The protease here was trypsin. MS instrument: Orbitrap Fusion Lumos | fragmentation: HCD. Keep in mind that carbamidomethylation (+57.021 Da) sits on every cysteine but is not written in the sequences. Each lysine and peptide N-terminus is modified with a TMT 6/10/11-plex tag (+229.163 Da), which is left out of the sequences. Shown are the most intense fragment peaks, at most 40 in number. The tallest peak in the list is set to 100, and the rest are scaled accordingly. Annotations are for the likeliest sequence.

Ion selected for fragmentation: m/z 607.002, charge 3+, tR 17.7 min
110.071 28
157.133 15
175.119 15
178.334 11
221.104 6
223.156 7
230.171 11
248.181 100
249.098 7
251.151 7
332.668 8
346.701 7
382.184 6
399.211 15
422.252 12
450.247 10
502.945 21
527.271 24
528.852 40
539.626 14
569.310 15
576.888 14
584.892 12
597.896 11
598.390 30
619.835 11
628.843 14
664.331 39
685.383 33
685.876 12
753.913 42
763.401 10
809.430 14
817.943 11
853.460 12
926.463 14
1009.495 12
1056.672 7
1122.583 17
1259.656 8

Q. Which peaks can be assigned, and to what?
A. 175.119 -> y1; 399.211 -> y3; 527.271 -> y4; 664.331 -> y5; 332.668 -> y5(2+); 763.401 -> y6; 926.463 -> y7; 382.184 -> y3-17; 1009.495 -> y8-18; 1122.583 -> y9-18; 450.247 -> internal-AQHI; 110.071 -> imm. H; 230.171 -> whole tag

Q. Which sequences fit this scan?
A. LAQHITYVHQHSR (high, 99%)